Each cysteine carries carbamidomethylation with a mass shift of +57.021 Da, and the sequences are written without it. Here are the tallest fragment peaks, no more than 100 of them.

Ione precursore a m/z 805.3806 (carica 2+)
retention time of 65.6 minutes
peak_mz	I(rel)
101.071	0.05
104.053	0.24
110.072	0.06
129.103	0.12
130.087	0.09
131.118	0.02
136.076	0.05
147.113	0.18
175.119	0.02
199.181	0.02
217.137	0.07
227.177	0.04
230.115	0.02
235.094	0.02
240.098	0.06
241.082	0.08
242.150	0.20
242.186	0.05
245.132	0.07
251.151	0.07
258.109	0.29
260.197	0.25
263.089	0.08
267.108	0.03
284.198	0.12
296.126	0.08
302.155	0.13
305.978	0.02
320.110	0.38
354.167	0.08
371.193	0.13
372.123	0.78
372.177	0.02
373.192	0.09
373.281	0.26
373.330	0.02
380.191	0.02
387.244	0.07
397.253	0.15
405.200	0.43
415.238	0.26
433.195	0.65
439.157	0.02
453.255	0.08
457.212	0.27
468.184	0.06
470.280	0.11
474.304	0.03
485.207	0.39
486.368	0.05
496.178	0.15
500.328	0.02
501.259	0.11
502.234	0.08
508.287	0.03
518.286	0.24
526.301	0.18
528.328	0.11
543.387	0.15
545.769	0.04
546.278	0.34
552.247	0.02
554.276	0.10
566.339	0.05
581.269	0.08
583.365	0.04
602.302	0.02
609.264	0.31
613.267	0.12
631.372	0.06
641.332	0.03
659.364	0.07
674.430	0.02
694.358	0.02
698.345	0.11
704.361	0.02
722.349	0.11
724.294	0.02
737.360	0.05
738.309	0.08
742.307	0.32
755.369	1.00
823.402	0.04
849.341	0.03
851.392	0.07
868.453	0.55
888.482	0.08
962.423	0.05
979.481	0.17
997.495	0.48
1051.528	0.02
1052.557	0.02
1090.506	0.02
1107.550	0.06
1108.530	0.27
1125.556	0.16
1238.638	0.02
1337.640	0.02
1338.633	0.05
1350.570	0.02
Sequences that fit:
1) [-17.0265]-QEMLQEIGGDEHIK: 99%
Elemental formula: C68H108N18O25S
Calculated monoisotopic mass: 1608.7454 Da
Error: +0.8 ppm
Matched intensity: 58%
Cleavages seen: 12 of 13
Protein: Glycine reductase complex component B subunits alpha and beta (Selenoprotein PB alpha/beta) (grdE, Q185M5)
Location: 31-44
Organism: Clostridioides difficile
Measured neutral mass: 1608.747 Da
Explained peaks:
755.37	y7
372.12	b3
868.45	y8
997.50	y9
485.21	b4
742.31	b6
258.11	internal QE
1108.53	y10-NH3
457.21	a4
260.20	y2
104.05	Imm-M
242.15	internal LQ
147.11	y1
526.30	y4
979.48	y9-H2O
1125.56	y10
397.25	y3
371.19	internal LQE
613.27	b5
129.10	y1-H2O
698.35	y6
554.28	y10-H2O(2+)
130.09	y1-NH3
373.19	internal MLQ
502.23	internal EMLQ
241.08	b2
245.13	internal ML
251.15	internal HI
217.14	internal ML-CO
468.18	b4-NH3
1107.55	y10-H2O
240.10	internal QE-H2O
110.07	Imm-H
242.19	y2-H2O
737.36	y7-H2O
101.07	Imm-Q
267.11	internal EH
641.33	y5
508.29	y4-H2O
380.19	internal EHI
439.16	internal GDEH
230.12	internal QE-CO
1238.64	y11
1350.57	b12
724.29	b6-H2O

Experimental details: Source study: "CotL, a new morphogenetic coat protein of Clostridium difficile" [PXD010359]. In terms of species, the sample is from Clostridioides difficile 630. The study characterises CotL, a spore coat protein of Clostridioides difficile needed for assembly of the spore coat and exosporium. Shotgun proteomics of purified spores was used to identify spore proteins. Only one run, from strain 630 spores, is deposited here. Sample conditions: strain: 630; material: spores; extract: total spore proteins, urea 8 M. Protein digestion was performed with trypsin. Fragmentation was carried out by HCD, with Q Exactive HF as the instrument.